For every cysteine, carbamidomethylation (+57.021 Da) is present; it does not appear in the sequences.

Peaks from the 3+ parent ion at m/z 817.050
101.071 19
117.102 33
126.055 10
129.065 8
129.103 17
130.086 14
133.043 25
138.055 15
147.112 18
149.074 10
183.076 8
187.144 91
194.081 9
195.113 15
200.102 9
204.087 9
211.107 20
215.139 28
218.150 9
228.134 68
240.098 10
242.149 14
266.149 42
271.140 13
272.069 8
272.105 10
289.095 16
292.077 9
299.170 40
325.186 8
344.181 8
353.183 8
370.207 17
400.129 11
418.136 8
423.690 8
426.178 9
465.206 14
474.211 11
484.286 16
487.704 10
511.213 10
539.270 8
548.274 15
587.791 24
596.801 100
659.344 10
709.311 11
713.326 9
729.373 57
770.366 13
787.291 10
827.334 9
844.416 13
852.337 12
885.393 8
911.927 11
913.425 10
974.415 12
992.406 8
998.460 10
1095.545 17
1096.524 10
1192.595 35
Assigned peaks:
- y11^2, 596.801
- a2, 187.144
- int QV, 228.134
- y14^2, 729.373
- int PPA, 266.149
- y11, 1192.595
- b2, 215.139
- immonium C(cam), 133.043
- y11-H2O^2, 587.791
- immonium Q, 101.071
- y1, 147.112
- y10, 1095.545
- y1-H2O, 129.103
- y4, 484.286
- int CQ, 289.095
- int PP, 195.113
- y10^2, 548.274
- y1-NH3, 130.086
- b8-H2O, 974.415
- int ECQ-H2O, 400.129
- b6-H2O, 713.326
- int CPPA, 426.178
- y10-H2O^2, 539.270
- int ECQ, 418.136
- b8, 992.406
- b3, 344.181
Potential peptides: {"TIECQVTCPPAPPIDNGDHTVK": 0.90}
PTMs: only the fixed ones; Molecular formula: C103H165N29O36S2; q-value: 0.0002; Measured neutral mass: 2448.128 Da; Residues the ladder does not order: T1-I2, C4-C8, P9-A11, P13-D18, H19-V21

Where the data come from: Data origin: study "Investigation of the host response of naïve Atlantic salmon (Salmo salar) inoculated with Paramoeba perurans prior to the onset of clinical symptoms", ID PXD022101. The specimen is from Salmo salar. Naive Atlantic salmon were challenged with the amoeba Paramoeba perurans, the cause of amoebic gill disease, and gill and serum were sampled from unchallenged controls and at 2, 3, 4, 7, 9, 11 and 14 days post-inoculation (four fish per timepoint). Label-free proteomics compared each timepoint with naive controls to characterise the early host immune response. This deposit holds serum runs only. Recorded for this sample: material: blood serum. The proteins were cleaved with trypsin. Instrument: Q Exactive; fragmentation: HCD.